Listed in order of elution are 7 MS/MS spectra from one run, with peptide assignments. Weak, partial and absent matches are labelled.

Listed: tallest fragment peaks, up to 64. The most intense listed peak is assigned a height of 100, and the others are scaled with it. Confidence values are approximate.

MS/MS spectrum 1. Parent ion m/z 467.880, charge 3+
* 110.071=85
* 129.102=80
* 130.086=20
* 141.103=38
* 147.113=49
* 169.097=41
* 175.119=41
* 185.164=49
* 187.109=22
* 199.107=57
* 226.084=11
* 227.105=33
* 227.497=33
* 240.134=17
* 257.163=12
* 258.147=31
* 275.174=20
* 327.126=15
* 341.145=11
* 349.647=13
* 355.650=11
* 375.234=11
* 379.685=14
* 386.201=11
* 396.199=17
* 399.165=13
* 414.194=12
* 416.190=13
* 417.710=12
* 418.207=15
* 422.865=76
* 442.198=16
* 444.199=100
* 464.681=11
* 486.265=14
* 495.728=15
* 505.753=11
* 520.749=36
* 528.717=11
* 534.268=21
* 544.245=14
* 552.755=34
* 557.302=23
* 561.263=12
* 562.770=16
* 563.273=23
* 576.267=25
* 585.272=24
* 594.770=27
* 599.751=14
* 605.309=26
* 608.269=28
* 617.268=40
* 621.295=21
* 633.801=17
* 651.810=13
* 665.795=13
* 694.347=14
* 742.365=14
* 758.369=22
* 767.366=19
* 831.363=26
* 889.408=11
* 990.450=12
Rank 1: APENTM(+15.99)HAMQQK
Confidence: probable, 90%
Lower-ranked matches: APENTMHAM(+15.99)QQK - outside chance, 10%
Same sequence; the site is what is uncertain.
Marked peaks (best match):
* 110.071=85 [immonium H]
* 129.102=80 [y1-H2O]
* 130.086=20 [y1-NH3]
* 141.103=38 [a2]
* 147.113=49 [y1]
* 169.097=41 [b2]
* 175.119=41 [unassigned]
* 185.164=49 [unassigned]
* 187.109=22 [unassigned]
* 199.107=57 [unassigned]
* 226.084=11 [unassigned]
* 227.105=33 [unassigned]
* 227.497=33 [unassigned]
* 240.134=17 [unassigned]
* 257.163=12 [y2-H2O]
* 258.147=31 [y2-NH3]
* 275.174=20 [y2]
* 327.126=15 [unassigned]
* 341.145=11 [internal PEN]
* 349.647=13 [unassigned]
* 355.650=11 [unassigned]
* 375.234=11 [unassigned]
* 379.685=14 [unassigned]
* 386.201=11 [y3-NH3]
* 396.199=17 [unassigned]
* 399.165=13 [b7++]
* 414.194=12 [unassigned]
* 416.190=13 [unassigned]
* 417.710=12 [unassigned]
* 418.207=15 [unassigned]
* 422.865=76 [unassigned]
* 442.198=16 [unassigned]
* 444.199=100 [y11+++]
* 464.681=11 [unassigned]
* 486.265=14 [unassigned]
* 495.728=15 [y8++]
* 505.753=11 [unassigned]
* 520.749=36 [y9-CH4SO++]
* 528.717=11 [unassigned]
* 534.268=21 [y4]
* 544.245=14 [y9-NH3++]
* 552.755=34 [y9++]
* 557.302=23 [unassigned]
* 561.263=12 [unassigned]
* 562.770=16 [unassigned]
* 563.273=23 [unassigned]
* 576.267=25 [unassigned]
* 585.272=24 [y10-CH4SO++]
* 594.770=27 [unassigned]
* 599.751=14 [unassigned]
* 605.309=26 [y5]
* 608.269=28 [y10-H2O++]
* 617.268=40 [y10++]
* 621.295=21 [unassigned]
* 633.801=17 [y11-CH4SO++]
* 651.810=13 [unassigned]
* 665.795=13 [y11++]
* 694.347=14 [unassigned]
* 742.365=14 [y6]
* 758.369=22 [unassigned]
* 767.366=19 [unassigned]
* 831.363=26 [unassigned]
* 889.408=11 [y7]
* 990.450=12 [y8]

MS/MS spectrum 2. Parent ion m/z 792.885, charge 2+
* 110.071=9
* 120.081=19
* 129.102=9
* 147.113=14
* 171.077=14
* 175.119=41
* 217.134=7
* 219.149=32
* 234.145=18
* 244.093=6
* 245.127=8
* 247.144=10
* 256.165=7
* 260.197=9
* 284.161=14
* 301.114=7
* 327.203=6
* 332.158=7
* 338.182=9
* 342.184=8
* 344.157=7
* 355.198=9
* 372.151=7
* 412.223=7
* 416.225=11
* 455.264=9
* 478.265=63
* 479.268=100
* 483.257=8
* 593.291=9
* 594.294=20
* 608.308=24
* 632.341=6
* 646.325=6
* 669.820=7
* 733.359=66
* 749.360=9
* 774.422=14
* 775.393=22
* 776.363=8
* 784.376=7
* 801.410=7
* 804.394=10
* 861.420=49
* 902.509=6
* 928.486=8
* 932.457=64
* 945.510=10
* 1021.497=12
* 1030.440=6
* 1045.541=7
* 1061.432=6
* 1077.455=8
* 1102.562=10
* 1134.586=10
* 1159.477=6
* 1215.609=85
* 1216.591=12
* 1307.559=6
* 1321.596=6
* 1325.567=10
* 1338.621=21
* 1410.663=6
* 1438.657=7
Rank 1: FVSEDDRNNFTLK
Confidence: probable, 90%
Marked peaks:
* 110.071=9 [unassigned]
* 120.081=19 [immonium F]
* 129.102=9 [y1-H2O]
* 147.113=14 [y1]
* 171.077=14 [unassigned]
* 175.119=41 [unassigned]
* 217.134=7 [unassigned]
* 219.149=32 [a2]
* 234.145=18 [unassigned]
* 244.093=6 [unassigned]
* 245.127=8 [unassigned]
* 247.144=10 [b2]
* 256.165=7 [unassigned]
* 260.197=9 [y2]
* 284.161=14 [unassigned]
* 301.114=7 [unassigned]
* 327.203=6 [unassigned]
* 332.158=7 [unassigned]
* 338.182=9 [unassigned]
* 342.184=8 [unassigned]
* 344.157=7 [unassigned]
* 355.198=9 [unassigned]
* 372.151=7 [unassigned]
* 412.223=7 [unassigned]
* 416.225=11 [unassigned]
* 455.264=9 [unassigned]
* 478.265=63 [unassigned]
* 479.268=100 [unassigned]
* 483.257=8 [unassigned]
* 593.291=9 [unassigned]
* 594.294=20 [unassigned]
* 608.308=24 [unassigned]
* 632.341=6 [unassigned]
* 646.325=6 [unassigned]
* 669.820=7 [y11++]
* 733.359=66 [unassigned]
* 749.360=9 [unassigned]
* 774.422=14 [unassigned]
* 775.393=22 [unassigned]
* 776.363=8 [unassigned]
* 784.376=7 [precursor-NH3++]
* 801.410=7 [unassigned]
* 804.394=10 [unassigned]
* 861.420=49 [unassigned]
* 902.509=6 [unassigned]
* 928.486=8 [unassigned]
* 932.457=64 [unassigned]
* 945.510=10 [unassigned]
* 1021.497=12 [unassigned]
* 1030.440=6 [unassigned]
* 1045.541=7 [unassigned]
* 1061.432=6 [unassigned]
* 1077.455=8 [b9]
* 1102.562=10 [unassigned]
* 1134.586=10 [unassigned]
* 1159.477=6 [unassigned]
* 1215.609=85 [unassigned]
* 1216.591=12 [unassigned]
* 1307.559=6 [b11-H2O]
* 1321.596=6 [y11-NH3]
* 1325.567=10 [b11]
* 1338.621=21 [y11]
* 1410.663=6 [a12]
* 1438.657=7 [b12]

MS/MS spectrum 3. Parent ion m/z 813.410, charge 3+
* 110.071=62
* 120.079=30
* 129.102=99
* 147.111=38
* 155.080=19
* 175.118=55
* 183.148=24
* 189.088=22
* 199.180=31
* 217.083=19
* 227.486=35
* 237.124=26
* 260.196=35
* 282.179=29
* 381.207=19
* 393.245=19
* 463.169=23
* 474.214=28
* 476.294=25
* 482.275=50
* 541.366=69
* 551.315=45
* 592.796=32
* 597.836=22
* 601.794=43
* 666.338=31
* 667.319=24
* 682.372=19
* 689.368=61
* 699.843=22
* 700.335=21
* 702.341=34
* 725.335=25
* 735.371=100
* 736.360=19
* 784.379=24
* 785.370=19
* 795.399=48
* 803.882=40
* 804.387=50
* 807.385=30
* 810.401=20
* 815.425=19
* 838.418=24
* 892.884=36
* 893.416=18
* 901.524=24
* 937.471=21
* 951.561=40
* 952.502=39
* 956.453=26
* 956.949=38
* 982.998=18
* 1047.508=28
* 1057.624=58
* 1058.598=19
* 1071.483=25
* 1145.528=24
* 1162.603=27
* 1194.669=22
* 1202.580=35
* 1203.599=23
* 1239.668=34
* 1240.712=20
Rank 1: SEKELESMHQGGSSPEALPALLK
Confidence: probable, 90%
Marked peaks:
* 110.071=62 [immonium H]
* 120.079=30 [unassigned]
* 129.102=99 [y1-H2O]
* 147.111=38 [y1]
* 155.080=19 [unassigned]
* 175.118=55 [unassigned]
* 183.148=24 [unassigned]
* 189.088=22 [a2]
* 199.180=31 [unassigned]
* 217.083=19 [b2]
* 227.486=35 [unassigned]
* 237.124=26 [unassigned]
* 260.196=35 [y2]
* 282.179=29 [unassigned]
* 381.207=19 [unassigned]
* 393.245=19 [unassigned]
* 463.169=23 [unassigned]
* 474.214=28 [b4]
* 476.294=25 [y9++]
* 482.275=50 [unassigned]
* 541.366=69 [y5]
* 551.315=45 [unassigned]
* 592.796=32 [unassigned]
* 597.836=22 [unassigned]
* 601.794=43 [unassigned]
* 666.338=31 [unassigned]
* 667.319=24 [unassigned]
* 682.372=19 [unassigned]
* 689.368=61 [unassigned]
* 699.843=22 [unassigned]
* 700.335=21 [unassigned]
* 702.341=34 [unassigned]
* 725.335=25 [unassigned]
* 735.371=100 [unassigned]
* 736.360=19 [unassigned]
* 784.379=24 [unassigned]
* 785.370=19 [b7-H2O]
* 795.399=48 [unassigned]
* 803.882=40 [unassigned]
* 804.387=50 [unassigned]
* 807.385=30 [unassigned]
* 810.401=20 [unassigned]
* 815.425=19 [unassigned]
* 838.418=24 [unassigned]
* 892.884=36 [b17++]
* 893.416=18 [unassigned]
* 901.524=24 [unassigned]
* 937.471=21 [unassigned]
* 951.561=40 [y9]
* 952.502=39 [unassigned]
* 956.453=26 [unassigned]
* 956.949=38 [unassigned]
* 982.998=18 [y19++]
* 1047.508=28 [y20++]
* 1057.624=58 [unassigned]
* 1058.598=19 [unassigned]
* 1071.483=25 [b9]
* 1145.528=24 [unassigned]
* 1162.603=27 [unassigned]
* 1194.669=22 [unassigned]
* 1202.580=35 [unassigned]
* 1203.599=23 [unassigned]
* 1239.668=34 [y13]
* 1240.712=20 [unassigned]

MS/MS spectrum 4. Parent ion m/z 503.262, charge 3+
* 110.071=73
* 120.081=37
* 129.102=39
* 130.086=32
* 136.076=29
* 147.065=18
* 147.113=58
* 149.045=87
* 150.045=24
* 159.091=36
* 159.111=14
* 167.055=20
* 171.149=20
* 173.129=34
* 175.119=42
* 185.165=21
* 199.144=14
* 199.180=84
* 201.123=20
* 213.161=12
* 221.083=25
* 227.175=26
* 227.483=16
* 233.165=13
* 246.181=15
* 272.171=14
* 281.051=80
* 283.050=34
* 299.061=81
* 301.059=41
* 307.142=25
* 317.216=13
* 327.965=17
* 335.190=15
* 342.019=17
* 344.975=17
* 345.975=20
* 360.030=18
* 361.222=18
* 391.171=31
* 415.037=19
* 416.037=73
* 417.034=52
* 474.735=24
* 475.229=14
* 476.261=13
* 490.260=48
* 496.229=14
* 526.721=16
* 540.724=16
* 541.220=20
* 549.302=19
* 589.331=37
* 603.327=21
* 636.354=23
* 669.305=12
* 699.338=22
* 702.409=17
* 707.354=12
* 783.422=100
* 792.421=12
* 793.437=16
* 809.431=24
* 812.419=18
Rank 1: THMNIVIGHVDSGK
Confidence: uncertain, 60%
Marked peaks:
* 110.071=73 [immonium H]
* 120.081=37 [unassigned]
* 129.102=39 [y1-H2O]
* 130.086=32 [y1-NH3]
* 136.076=29 [unassigned]
* 147.065=18 [unassigned]
* 147.113=58 [y1]
* 149.045=87 [unassigned]
* 150.045=24 [unassigned]
* 159.091=36 [unassigned]
* 159.111=14 [unassigned]
* 167.055=20 [unassigned]
* 171.149=20 [unassigned]
* 173.129=34 [unassigned]
* 175.119=42 [unassigned]
* 185.165=21 [unassigned]
* 199.144=14 [unassigned]
* 199.180=84 [unassigned]
* 201.123=20 [unassigned]
* 213.161=12 [unassigned]
* 221.083=25 [unassigned]
* 227.175=26 [unassigned]
* 227.483=16 [unassigned]
* 233.165=13 [unassigned]
* 246.181=15 [unassigned]
* 272.171=14 [unassigned]
* 281.051=80 [unassigned]
* 283.050=34 [unassigned]
* 299.061=81 [unassigned]
* 301.059=41 [unassigned]
* 307.142=25 [unassigned]
* 317.216=13 [unassigned]
* 327.965=17 [unassigned]
* 335.190=15 [unassigned]
* 342.019=17 [unassigned]
* 344.975=17 [unassigned]
* 345.975=20 [unassigned]
* 360.030=18 [unassigned]
* 361.222=18 [unassigned]
* 391.171=31 [unassigned]
* 415.037=19 [unassigned]
* 416.037=73 [unassigned]
* 417.034=52 [unassigned]
* 474.735=24 [unassigned]
* 475.229=14 [unassigned]
* 476.261=13 [unassigned]
* 490.260=48 [unassigned]
* 496.229=14 [unassigned]
* 526.721=16 [unassigned]
* 540.724=16 [unassigned]
* 541.220=20 [unassigned]
* 549.302=19 [unassigned]
* 589.331=37 [unassigned]
* 603.327=21 [unassigned]
* 636.354=23 [unassigned]
* 669.305=12 [unassigned]
* 699.338=22 [y7]
* 702.409=17 [unassigned]
* 707.354=12 [unassigned]
* 783.422=100 [unassigned]
* 792.421=12 [b7-NH3]
* 793.437=16 [unassigned]
* 809.431=24 [b7]
* 812.419=18 [y8]

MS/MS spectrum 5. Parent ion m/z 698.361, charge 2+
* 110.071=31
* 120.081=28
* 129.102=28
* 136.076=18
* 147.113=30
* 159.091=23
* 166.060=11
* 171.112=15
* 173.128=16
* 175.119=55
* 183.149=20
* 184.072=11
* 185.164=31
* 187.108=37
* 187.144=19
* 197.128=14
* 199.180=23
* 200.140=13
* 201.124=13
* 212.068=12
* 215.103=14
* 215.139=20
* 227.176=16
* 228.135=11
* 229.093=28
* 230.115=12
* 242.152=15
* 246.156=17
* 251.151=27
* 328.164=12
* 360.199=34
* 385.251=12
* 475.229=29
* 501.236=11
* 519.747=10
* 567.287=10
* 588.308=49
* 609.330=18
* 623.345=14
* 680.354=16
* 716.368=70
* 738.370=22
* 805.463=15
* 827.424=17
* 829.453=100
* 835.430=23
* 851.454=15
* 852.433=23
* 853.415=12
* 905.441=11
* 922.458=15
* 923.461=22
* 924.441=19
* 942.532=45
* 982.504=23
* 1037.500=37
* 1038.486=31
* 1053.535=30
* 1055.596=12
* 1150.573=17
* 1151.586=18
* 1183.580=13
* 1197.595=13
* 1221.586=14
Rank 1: VLNNQFASFIDK
Confidence: probable, 90%
Marked peaks:
* 110.071=31 [unassigned]
* 120.081=28 [immonium F]
* 129.102=28 [y1-H2O]
* 136.076=18 [unassigned]
* 147.113=30 [y1]
* 159.091=23 [unassigned]
* 166.060=11 [unassigned]
* 171.112=15 [unassigned]
* 173.128=16 [unassigned]
* 175.119=55 [unassigned]
* 183.149=20 [unassigned]
* 184.072=11 [unassigned]
* 185.164=31 [a2]
* 187.108=37 [unassigned]
* 187.144=19 [unassigned]
* 197.128=14 [unassigned]
* 199.180=23 [unassigned]
* 200.140=13 [unassigned]
* 201.124=13 [unassigned]
* 212.068=12 [unassigned]
* 215.103=14 [unassigned]
* 215.139=20 [unassigned]
* 227.176=16 [unassigned]
* 228.135=11 [unassigned]
* 229.093=28 [unassigned]
* 230.115=12 [unassigned]
* 242.152=15 [unassigned]
* 246.156=17 [unassigned]
* 251.151=27 [unassigned]
* 328.164=12 [unassigned]
* 360.199=34 [unassigned]
* 385.251=12 [unassigned]
* 475.229=29 [unassigned]
* 501.236=11 [unassigned]
* 519.747=10 [unassigned]
* 567.287=10 [unassigned]
* 588.308=49 [unassigned]
* 609.330=18 [y5]
* 623.345=14 [unassigned]
* 680.354=16 [y6]
* 716.368=70 [b6]
* 738.370=22 [unassigned]
* 805.463=15 [unassigned]
* 827.424=17 [y7]
* 829.453=100 [unassigned]
* 835.430=23 [unassigned]
* 851.454=15 [unassigned]
* 852.433=23 [unassigned]
* 853.415=12 [unassigned]
* 905.441=11 [unassigned]
* 922.458=15 [unassigned]
* 923.461=22 [unassigned]
* 924.441=19 [unassigned]
* 942.532=45 [unassigned]
* 982.504=23 [unassigned]
* 1037.500=37 [unassigned]
* 1038.486=31 [unassigned]
* 1053.535=30 [unassigned]
* 1055.596=12 [unassigned]
* 1150.573=17 [unassigned]
* 1151.586=18 [unassigned]
* 1183.580=13 [y10]
* 1197.595=13 [unassigned]
* 1221.586=14 [unassigned]
Probably co-isolated: IHTATVDNANLLLQIDNAR/3 at m/z 698.04, with 175.12: y1, 246.16: y2, 251.15: b2, 360.20: y3, 588.31: y5, 623.35: b6, 829.45: y7, 923.46: b9, 942.53: y8, 1037.50: b10

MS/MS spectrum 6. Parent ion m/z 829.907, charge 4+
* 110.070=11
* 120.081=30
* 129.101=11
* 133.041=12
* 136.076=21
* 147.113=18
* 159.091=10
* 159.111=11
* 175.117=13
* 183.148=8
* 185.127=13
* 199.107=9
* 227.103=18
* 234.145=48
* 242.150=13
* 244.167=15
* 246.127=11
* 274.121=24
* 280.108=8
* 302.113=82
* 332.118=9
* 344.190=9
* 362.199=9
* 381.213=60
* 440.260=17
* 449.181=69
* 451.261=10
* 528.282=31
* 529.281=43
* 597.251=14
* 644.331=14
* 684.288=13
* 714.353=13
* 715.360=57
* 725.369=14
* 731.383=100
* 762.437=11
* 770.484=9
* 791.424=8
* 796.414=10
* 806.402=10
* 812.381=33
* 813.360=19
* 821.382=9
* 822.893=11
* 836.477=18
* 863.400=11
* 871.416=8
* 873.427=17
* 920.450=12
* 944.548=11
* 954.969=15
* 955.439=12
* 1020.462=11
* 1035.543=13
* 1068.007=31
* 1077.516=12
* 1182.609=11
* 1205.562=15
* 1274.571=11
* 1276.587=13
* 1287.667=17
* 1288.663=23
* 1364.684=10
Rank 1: IIHSPLTIC(+57.02)FPEYTGANKYDEAASYIQSK
Confidence: probable, 90%
Marked peaks:
* 110.070=11 [immonium H]
* 120.081=30 [immonium F]
* 129.101=11 [y1-H2O]
* 133.041=12 [immonium C(cam)]
* 136.076=21 [immonium Y]
* 147.113=18 [y1]
* 159.091=10 [unassigned]
* 159.111=11 [unassigned]
* 175.117=13 [unassigned]
* 183.148=8 [unassigned]
* 185.127=13 [unassigned]
* 199.107=9 [unassigned]
* 227.103=18 [unassigned]
* 234.145=48 [y2]
* 242.150=13 [unassigned]
* 244.167=15 [unassigned]
* 246.127=11 [unassigned]
* 274.121=24 [unassigned]
* 280.108=8 [unassigned]
* 302.113=82 [unassigned]
* 332.118=9 [unassigned]
* 344.190=9 [y3-H2O]
* 362.199=9 [y3]
* 381.213=60 [unassigned]
* 440.260=17 [unassigned]
* 449.181=69 [unassigned]
* 451.261=10 [b4]
* 528.282=31 [unassigned]
* 529.281=43 [unassigned]
* 597.251=14 [unassigned]
* 644.331=14 [unassigned]
* 684.288=13 [unassigned]
* 714.353=13 [unassigned]
* 715.360=57 [unassigned]
* 725.369=14 [y6]
* 731.383=100 [unassigned]
* 762.437=11 [b7]
* 770.484=9 [unassigned]
* 791.424=8 [unassigned]
* 796.414=10 [y7]
* 806.402=10 [unassigned]
* 812.381=33 [unassigned]
* 813.360=19 [unassigned]
* 821.382=9 [unassigned]
* 822.893=11 [y15++]
* 836.477=18 [unassigned]
* 863.400=11 [unassigned]
* 871.416=8 [unassigned]
* 873.427=17 [y16++]
* 920.450=12 [unassigned]
* 944.548=11 [unassigned]
* 954.969=15 [y17++]
* 955.439=12 [unassigned]
* 1020.462=11 [unassigned]
* 1035.543=13 [b9]
* 1068.007=31 [y19++]
* 1077.516=12 [unassigned]
* 1182.609=11 [b10]
* 1205.562=15 [unassigned]
* 1274.571=11 [y11]
* 1276.587=13 [unassigned]
* 1287.667=17 [unassigned]
* 1288.663=23 [unassigned]
* 1364.684=10 [unassigned]

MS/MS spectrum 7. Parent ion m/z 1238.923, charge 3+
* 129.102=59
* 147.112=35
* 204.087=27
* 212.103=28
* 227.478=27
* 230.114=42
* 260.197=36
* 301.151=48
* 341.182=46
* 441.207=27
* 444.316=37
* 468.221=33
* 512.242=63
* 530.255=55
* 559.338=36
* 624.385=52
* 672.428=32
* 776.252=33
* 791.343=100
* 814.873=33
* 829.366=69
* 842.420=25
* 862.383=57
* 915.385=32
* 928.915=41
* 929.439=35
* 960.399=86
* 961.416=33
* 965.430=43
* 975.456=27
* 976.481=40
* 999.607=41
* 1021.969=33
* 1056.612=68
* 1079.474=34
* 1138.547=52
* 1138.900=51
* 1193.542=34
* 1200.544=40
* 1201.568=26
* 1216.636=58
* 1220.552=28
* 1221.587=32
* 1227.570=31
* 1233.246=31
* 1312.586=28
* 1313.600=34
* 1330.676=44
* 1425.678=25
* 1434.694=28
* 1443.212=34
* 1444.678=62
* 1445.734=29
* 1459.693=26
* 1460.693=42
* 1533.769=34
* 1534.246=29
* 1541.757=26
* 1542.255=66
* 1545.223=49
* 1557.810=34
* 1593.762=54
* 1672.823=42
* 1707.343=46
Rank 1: WDPDKTGDKPHMQTYEIDLNNC(+57.02)GPMVLDALIK
Confidence: probable, 90%
Marked peaks:
* 129.102=59 [y1-H2O]
* 147.112=35 [y1]
* 204.087=27 [unassigned]
* 212.103=28 [unassigned]
* 227.478=27 [unassigned]
* 230.114=42 [unassigned]
* 260.197=36 [y2]
* 301.151=48 [internal GDK]
* 341.182=46 [internal PDK]
* 441.207=27 [unassigned]
* 444.316=37 [y4]
* 468.221=33 [unassigned]
* 512.242=63 [unassigned]
* 530.255=55 [unassigned]
* 559.338=36 [y5]
* 624.385=52 [unassigned]
* 672.428=32 [y6]
* 776.252=33 [unassigned]
* 791.343=100 [unassigned]
* 814.873=33 [unassigned]
* 829.366=69 [unassigned]
* 842.420=25 [unassigned]
* 862.383=57 [unassigned]
* 915.385=32 [b8]
* 928.915=41 [unassigned]
* 929.439=35 [unassigned]
* 960.399=86 [unassigned]
* 961.416=33 [unassigned]
* 965.430=43 [b16++]
* 975.456=27 [unassigned]
* 976.481=40 [unassigned]
* 999.607=41 [y9]
* 1021.969=33 [b17++]
* 1056.612=68 [y10]
* 1079.474=34 [b18++]
* 1138.547=52 [y30+++]
* 1138.900=51 [unassigned]
* 1193.542=34 [unassigned]
* 1200.544=40 [unassigned]
* 1201.568=26 [unassigned]
* 1216.636=58 [y11]
* 1220.552=28 [unassigned]
* 1221.587=32 [unassigned]
* 1227.570=31 [unassigned]
* 1233.246=31 [precursor-NH3+++]
* 1312.586=28 [unassigned]
* 1313.600=34 [unassigned]
* 1330.676=44 [y12]
* 1425.678=25 [unassigned]
* 1434.694=28 [unassigned]
* 1443.212=34 [unassigned]
* 1444.678=62 [unassigned]
* 1445.734=29 [unassigned]
* 1459.693=26 [unassigned]
* 1460.693=42 [unassigned]
* 1533.769=34 [unassigned]
* 1534.246=29 [unassigned]
* 1541.757=26 [unassigned]
* 1542.255=66 [unassigned]
* 1545.223=49 [unassigned]
* 1557.810=34 [y14]
* 1593.762=54 [unassigned]
* 1672.823=42 [y15]
* 1707.343=46 [y30++]

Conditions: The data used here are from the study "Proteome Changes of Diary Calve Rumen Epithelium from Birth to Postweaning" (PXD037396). Species of origin: Bos taurus. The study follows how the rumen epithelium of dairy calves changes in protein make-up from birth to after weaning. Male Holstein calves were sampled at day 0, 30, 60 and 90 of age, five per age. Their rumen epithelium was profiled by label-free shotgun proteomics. Sample details: strain: Holstein; material: rumen epithelium. The proteins had been digested by trypsin. The fragmentation method was HCD, and the measurements were made on Q Exactive HF.